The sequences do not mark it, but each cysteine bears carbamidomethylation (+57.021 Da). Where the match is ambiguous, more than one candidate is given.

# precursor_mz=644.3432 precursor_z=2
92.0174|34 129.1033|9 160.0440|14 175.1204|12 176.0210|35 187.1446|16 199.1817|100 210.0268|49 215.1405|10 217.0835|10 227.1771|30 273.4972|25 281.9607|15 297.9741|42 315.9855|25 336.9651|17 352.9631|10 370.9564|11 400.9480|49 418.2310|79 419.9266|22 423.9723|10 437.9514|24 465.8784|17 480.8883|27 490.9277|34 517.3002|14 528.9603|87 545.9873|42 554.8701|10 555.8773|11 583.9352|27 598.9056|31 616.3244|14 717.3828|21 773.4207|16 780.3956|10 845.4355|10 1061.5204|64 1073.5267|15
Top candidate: IISEQAEVPSSK [90%]
PTMs: none | Chemical formula: C55H94N14O21 | Calculated monoisotopic mass: 1286.6718 Da | Precursor error: +0.0 ppm | Matched intensity: 30% | Cleavages seen: 5 of 11 | Order taken from the database: S3-E4, A6-E7, P9-K12
Peak identities: 418.2310 = y4, 517.3002 = y5, 717.3828 = y7, 845.4355 = y8, 1061.5204 = y10, 227.1771 = b2, 129.1033 = y1-H2O, 199.1817 = a2

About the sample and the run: The protease used was trypsin. The data come from Q Exactive.